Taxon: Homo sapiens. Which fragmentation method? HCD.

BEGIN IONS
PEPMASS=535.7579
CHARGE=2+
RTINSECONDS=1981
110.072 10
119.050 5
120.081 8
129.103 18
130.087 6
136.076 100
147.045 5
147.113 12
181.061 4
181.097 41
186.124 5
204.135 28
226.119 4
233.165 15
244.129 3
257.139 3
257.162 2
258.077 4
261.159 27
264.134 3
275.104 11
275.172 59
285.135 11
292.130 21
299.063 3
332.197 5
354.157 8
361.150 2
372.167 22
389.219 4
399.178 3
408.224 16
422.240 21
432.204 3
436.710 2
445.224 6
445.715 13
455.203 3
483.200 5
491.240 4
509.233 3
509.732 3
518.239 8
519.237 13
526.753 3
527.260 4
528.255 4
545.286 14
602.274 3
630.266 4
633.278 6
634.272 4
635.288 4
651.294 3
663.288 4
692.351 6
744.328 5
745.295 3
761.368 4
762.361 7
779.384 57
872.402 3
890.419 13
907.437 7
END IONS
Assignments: 110.072 [imm H] | 120.081 [imm F] | 129.103 [y1-H2O] | 130.087 [y1-NH3] | 136.076 [imm Y] | 147.113 [y1] | 244.129 [y2-NH3] | 257.139 [internal-FH-CO] | 261.159 [y2] | 264.134 [a2] | 275.104 [b2-NH3] | 285.135 [internal-FH] | 292.130 [b2] | 354.157 [internal-SFH-H2O] | 361.150 [b3-H2O] | 372.167 [internal-SFH] | 399.178 [internal-HFN] | 408.224 [y3] | 432.204 [internal-FHF] | 445.224 [y7-H2O++] | 445.715 [y7-NH3++] | 519.237 [internal-SFHF] | 526.753 [p-H2O++] | 527.260 [p-H2O++ isotope] | 528.255 [y4-NH3] | 545.286 [y4] | 663.288 [b5] | 692.351 [y5] | 761.368 [y6-H2O] | 762.361 [y6-NH3] | 779.384 [y6] | 890.419 [y7-NH3] | 907.437 [y7]
Interpretation: YQSFHFNK
Reliability: very strong, 99%
Mods: none
Error: +2.9 ppm
Intensity explained: 62%
Bond coverage: 7 of 7
Protein's organism: Homo sapiens
Order not shown by the fragments: none